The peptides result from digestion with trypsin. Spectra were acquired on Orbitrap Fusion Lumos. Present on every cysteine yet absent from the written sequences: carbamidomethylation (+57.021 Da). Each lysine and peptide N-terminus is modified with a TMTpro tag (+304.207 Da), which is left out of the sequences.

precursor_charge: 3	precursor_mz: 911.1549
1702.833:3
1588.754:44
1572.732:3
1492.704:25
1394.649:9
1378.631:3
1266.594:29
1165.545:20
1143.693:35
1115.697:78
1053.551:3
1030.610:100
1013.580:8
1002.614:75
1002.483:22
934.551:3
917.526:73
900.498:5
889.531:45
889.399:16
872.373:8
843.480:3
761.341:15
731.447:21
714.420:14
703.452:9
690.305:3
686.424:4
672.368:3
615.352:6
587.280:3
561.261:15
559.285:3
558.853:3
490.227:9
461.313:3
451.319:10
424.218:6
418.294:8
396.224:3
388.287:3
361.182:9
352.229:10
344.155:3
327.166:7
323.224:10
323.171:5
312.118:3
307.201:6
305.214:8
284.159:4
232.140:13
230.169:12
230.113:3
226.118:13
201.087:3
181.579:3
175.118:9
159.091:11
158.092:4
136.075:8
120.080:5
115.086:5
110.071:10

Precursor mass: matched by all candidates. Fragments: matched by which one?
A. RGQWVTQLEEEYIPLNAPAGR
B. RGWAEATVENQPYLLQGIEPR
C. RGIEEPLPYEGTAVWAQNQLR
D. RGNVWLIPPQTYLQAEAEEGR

D fits best. Totals of matched b and y ions: 3 for A, 2 for B, 2 for C and 18 for D.

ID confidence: 99%
Peak labels:
175.118 y1
232.140 y2
361.182 y3
490.227 y4
561.261 y5
690.305 y6
761.341 y7
889.399 y8
1002.483 y9
1165.545 y10
1266.594 y11
1394.649 y12
1588.754 y14
461.313 b1
731.447 b4
917.526 b5
1030.610 b6
1143.693 b7
158.092 y1-NH3
344.155 y3-NH3
872.373 y8-NH3
615.352 b3-NH3
714.420 b4-NH3
900.498 b5-NH3
1013.580 b6-NH3
703.452 a4
889.531 a5
1002.614 a6
1115.697 a7
201.087 internal-AE
226.118 internal-PQ
230.113 internal-QT
323.171 internal-PPQ
327.166 internal-PQT
424.218 internal-PPQT
587.280 internal-PPQTY
136.075 immonium Y
159.091 immonium W
305.214 intact tag